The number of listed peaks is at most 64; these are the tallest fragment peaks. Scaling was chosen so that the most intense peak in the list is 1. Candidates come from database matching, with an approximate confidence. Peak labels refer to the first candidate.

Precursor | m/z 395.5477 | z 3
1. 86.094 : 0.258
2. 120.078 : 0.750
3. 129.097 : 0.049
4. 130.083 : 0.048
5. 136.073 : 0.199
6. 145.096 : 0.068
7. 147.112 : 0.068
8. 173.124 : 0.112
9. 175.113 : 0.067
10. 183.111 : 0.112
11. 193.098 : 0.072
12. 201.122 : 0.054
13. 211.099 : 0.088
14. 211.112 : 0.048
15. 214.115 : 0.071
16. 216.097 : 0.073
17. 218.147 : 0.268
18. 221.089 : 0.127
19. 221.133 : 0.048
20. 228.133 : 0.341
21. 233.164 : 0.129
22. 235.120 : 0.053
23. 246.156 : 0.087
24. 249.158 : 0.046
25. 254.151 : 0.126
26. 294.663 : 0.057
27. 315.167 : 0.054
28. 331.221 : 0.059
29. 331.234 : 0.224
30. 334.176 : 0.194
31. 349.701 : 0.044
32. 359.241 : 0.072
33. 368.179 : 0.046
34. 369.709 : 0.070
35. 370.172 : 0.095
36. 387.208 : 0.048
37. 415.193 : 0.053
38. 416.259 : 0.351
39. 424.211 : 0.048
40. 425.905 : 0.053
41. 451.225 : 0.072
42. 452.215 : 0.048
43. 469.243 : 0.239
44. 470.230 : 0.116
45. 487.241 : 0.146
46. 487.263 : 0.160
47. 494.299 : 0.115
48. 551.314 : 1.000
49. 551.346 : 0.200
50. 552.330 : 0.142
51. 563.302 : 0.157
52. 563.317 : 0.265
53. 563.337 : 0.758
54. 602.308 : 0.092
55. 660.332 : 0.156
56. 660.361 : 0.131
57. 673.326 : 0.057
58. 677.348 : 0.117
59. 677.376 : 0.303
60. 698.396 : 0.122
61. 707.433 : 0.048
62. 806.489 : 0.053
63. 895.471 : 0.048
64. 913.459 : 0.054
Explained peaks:
ion	m/z
Imm-L/I	86.094
Imm-F	120.078
a2	145.096
y1	147.112
y2-NH3	201.122
y2	218.147
b3-H2O	254.151
int. TVN	315.167
y3	331.234
int. GYI	334.176
y6++	349.701
b5-H2O	469.243
b5-NH3	470.230
y4	494.299
y5	551.314
b7-H2O	673.326
y6	698.396
y8-H2O	895.471
Ranking:
- ATVNTFGYIAK | very strong, 99%
Mods: none
Precursor error: -2.1 ppm
Cleavages seen: 6 of 10
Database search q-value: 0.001
Measured neutral mass: 1183.621 Da

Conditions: The sample derives from Homo sapiens. Experimental condition: material: induced pluripotent stem cells; strain: 32R1-P32. Proteolysis was carried out with trypsin. Acquired on TripleTOF 5600.